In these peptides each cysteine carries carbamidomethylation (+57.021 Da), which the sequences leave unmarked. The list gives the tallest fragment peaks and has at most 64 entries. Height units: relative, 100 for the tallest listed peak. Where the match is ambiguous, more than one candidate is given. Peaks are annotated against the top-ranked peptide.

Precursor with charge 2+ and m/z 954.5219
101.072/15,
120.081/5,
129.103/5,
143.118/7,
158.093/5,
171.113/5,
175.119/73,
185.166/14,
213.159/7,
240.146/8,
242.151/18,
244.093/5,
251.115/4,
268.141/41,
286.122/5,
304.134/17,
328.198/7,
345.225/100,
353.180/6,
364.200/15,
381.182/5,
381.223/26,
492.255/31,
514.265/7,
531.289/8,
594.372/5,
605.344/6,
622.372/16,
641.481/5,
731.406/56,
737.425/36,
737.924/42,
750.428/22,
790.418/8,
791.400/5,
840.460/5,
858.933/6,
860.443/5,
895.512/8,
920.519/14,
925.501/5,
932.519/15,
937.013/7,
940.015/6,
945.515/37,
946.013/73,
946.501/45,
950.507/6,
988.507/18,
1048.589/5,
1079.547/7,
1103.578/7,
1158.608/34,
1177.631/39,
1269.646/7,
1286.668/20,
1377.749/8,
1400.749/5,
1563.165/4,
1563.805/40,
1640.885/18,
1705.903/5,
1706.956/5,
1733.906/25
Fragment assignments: 175.119 y1, 345.225 y3, 531.289 y5, 731.406 y7, 860.443 y8, 988.507 y9, 1158.608 y11, 1286.668 y12, 1640.885 y15, 268.141 b2, 381.223 b3, 622.372 b5, 750.428 b6, 920.519 b8, 1048.589 b9, 1177.631 b10, 1377.749 b12, 1563.805 b14, 1733.906 b16, 158.093 y1-NH3, 328.198 y3-NH3, 514.265 y5-NH3, 1269.646 y12-NH3, 251.115 b2-NH3, 364.200 b3-NH3, 492.255 b4-NH3, 605.344 b5-NH3, 790.418 b7-NH3, 240.146 a2, 594.372 a5, 945.515 precursor-H2O^2+, 946.013 precursor-NH3^2+, 143.118 internal GL-CO, 171.113 internal GL, 242.151 internal LQ, 244.093 internal GEG, 101.072 imm. Q
Likeliest peptide: [Gln->pyro-Glu]-QRLQIQGLQESLGEGIR
Posterior probability: 99%
Other possibilities: none
Modified residues: cyclisation to pyroglutamate on the N-terminus | Precursor mass error: +3.5 ppm | Measured neutral mass: 1907.029 Da | Order taken from the database: Q1-R2, Q4-I5, G7-L8, S11-L12, G13-E14, G15-I16

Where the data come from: Sample source (organism): Homo sapiens. Experimental condition: method: Q Exactive, LC-MS/MS. Digestion of the proteins employed trypsin. The fragmentation method was HCD.